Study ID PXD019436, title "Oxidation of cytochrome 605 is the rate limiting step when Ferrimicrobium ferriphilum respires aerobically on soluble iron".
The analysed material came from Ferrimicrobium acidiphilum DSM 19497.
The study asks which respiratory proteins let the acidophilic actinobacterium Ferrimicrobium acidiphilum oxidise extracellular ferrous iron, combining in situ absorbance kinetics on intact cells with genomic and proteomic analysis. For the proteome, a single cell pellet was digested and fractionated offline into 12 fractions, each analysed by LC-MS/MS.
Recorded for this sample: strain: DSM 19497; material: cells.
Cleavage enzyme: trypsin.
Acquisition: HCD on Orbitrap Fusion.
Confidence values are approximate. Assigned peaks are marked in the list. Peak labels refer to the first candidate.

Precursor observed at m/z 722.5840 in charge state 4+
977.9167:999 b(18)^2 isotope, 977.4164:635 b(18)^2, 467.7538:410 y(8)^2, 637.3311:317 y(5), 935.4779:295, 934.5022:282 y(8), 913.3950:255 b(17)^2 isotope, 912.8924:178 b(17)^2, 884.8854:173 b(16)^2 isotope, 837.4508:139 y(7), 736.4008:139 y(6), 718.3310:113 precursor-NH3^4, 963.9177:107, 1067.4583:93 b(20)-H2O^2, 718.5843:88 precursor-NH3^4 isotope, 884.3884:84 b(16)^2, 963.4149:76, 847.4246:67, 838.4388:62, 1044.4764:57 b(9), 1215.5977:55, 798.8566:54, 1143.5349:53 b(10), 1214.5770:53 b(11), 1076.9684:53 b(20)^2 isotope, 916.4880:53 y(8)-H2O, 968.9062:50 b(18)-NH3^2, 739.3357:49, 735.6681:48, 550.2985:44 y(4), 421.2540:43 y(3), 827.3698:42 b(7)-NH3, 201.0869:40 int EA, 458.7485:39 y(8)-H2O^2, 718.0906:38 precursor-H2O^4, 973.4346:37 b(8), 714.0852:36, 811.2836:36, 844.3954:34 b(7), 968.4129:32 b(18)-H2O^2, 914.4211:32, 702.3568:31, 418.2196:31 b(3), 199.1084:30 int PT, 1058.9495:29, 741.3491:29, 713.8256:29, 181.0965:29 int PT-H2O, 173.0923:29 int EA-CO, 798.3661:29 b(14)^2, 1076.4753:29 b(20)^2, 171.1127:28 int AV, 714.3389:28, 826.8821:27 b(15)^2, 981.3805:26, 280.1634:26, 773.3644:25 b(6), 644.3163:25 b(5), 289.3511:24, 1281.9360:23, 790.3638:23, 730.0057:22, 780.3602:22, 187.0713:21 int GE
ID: RFNPEEAEAVAHEDGDGEPTVSEVFR
Estimated probability: 99%
PTMs: none | Formula: C123H183N35O46 | Error: +0.4 ppm | Matched intensity: 80% | Cleavages seen: 18 of 25 | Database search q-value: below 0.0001 | Protein match: Protein GrpE (grpE, A0A0D8FVC0) | Protein positions: 205-230